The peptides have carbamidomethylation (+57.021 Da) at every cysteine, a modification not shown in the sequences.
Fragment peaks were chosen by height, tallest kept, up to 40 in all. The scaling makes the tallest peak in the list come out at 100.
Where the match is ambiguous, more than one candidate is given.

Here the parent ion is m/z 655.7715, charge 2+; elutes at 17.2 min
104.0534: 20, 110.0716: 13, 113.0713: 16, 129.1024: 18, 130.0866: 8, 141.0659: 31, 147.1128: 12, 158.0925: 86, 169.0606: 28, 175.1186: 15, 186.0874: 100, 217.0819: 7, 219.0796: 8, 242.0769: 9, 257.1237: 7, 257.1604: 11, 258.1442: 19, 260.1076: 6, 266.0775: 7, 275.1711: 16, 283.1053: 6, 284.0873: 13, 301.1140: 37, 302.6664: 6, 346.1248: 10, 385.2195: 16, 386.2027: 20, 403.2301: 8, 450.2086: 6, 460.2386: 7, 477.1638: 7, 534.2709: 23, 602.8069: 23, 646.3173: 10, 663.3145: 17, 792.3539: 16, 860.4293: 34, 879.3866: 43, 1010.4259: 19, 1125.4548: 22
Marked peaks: y1 +K (147.1128); y2 +Q (275.1711); y3 +Q (403.2301); y4 +M (534.2709); y5 +E (663.3145); y6 +E (792.3539); y7 +S (879.3866); y8 +M (1010.4259); y9 +D (1125.4548); b2 +NA (186.0874); b3 +D (301.1140); y1-H2O (129.1024); y1-NH3 (130.0866); y2-H2O (257.1604); y2-NH3 (258.1442); y3-H2O (385.2195); y3-NH3 (386.2027); b2-NH3 (169.0606); b3-H2O (283.1053); b3-NH3 (284.0873); a2 (158.0925); SE internal (217.0819); MS internal (219.0796); QQ internal (257.1237); MQ internal (260.1076); SEE internal (346.1248); MSEE internal (477.1638); M immonium (104.0534)
Best candidate: NADMSEEMQQK
Est. probability: 99%
Modifications: none
Formula: C50H83N15O22S2
Mass error: +0.5 ppm
Share of listed intensity explained: 77%
Bonds covered: 9 of 10
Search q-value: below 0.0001
Source protein: Dynein light chain 1, cytoplasmic (EmuJ_000941000, A0A068YHA5)
Protein positions: 107-117
Neutral mass: 1309.528 Da

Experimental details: Source species: Echinococcus multilocularis. The sample: material: metacestode vesicle tissue; method: nanoLC C18, Q Exactive, data-dependent label-free. Protease: trypsin. Frag. method: HCD.